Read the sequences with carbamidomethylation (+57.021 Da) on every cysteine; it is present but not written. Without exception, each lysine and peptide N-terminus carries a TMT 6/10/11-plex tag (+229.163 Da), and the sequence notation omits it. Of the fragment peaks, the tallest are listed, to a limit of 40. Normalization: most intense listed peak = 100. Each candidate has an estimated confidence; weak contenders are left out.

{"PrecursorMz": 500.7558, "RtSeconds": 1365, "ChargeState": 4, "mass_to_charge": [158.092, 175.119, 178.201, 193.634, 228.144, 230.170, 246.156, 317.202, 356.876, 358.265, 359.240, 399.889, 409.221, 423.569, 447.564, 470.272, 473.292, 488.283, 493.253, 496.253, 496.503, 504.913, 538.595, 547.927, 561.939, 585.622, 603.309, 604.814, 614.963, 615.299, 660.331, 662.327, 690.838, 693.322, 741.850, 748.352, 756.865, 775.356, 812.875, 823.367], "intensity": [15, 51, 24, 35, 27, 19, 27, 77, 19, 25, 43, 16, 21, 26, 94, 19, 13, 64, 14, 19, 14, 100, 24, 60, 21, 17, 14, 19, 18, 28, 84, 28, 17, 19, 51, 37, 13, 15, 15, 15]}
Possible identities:
1) SPSPGRREEDGDELAR, 99%
Modifications: only the fixed ones
Formula: C78[13C]4H135N26[15N]O31
Share of listed intensity explained: 81%
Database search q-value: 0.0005
Protein: Oxygen-dependent coproporphyrinogen-III oxidase, mitochondrial (Cpox, P36552)
Organism: Mus musculus
Neutral mass: 1998.994 Da
Order taken from the database: P2-E9
Peak assignments:
504.913 → b12^3+
447.564 → b10^3+
660.331 → y6
317.202 → b1
488.283 → y4
547.927 → b13^3+
741.850 → y13-NH3^2+
175.119 → y1
359.240 → y3
748.352 → b12-NH3^2+
662.327 → b10-NH3^2+
228.144 → y2-H2O
246.156 → y2
561.939 → y15^3+
409.221 → b9^3+
604.814 → b9-NH3^2+
693.322 → y12-NH3^2+
230.170 → cleaved tag
496.253 → p-H2O^4+
470.272 → y4-H2O
585.622 → b14^3+
690.838 → b11-NH3^2+
812.875 → b13-NH3^2+
158.092 → y1-NH3
775.356 → y7
496.503 → p-NH3^4+
603.309 → y5
473.292 → a3
756.865 → b12^2+

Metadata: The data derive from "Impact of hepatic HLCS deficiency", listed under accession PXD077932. The sample was prepared from Mus musculus. Sample details: run type: fraction series; material: liver; genotype: Hlcs floxed; time: 24 h fasted; tmt mix: eGFP-injected control and iCre-injected Hlcs liver knockout; fraction: 15. The proteins were cleaved with trypsin. Instrument = Orbitrap Fusion Lumos; fragmentation = HCD.